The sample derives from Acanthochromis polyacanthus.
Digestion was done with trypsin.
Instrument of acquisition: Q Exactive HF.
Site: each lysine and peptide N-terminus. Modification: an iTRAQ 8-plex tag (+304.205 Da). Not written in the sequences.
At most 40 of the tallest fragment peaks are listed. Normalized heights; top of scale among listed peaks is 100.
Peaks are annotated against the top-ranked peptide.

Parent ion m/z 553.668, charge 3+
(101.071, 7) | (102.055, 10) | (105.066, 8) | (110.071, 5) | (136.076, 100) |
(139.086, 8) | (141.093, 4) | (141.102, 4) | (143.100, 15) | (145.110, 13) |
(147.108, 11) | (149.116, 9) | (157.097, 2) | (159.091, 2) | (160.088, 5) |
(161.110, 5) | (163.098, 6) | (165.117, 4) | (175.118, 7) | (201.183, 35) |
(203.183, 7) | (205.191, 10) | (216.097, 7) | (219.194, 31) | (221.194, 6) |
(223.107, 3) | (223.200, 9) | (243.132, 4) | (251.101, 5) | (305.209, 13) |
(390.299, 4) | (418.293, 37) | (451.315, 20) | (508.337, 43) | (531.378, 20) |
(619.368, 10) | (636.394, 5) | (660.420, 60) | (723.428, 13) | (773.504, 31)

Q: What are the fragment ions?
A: 451.315 y1 +K, 508.337 y2 +G, 636.394 y3 +Q, 723.428 y4 +S, 418.293 b1 +L, 531.378 b2 +L, 660.420 b3 +E, 773.504 b4 +L, 619.368 y3-NH3, 390.299 a1, 216.097 SQ internal, 223.107 YS-CO internal, 243.132 LE internal, 251.101 YS internal, 101.071 Imm-Q, 102.055 Imm-E, 136.076 Imm-Y, 305.209 intact tag

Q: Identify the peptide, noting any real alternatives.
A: LLELYSQGK (almost certain)

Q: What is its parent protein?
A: Vesicle amine transport 1 (A0A3Q1ELF8), residues 347 to 355.

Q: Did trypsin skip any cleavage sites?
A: No, none.

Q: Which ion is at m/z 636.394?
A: The ion observed at m/z 636.394 is y3. It represents the last 3 residues (QGK), charge 1+.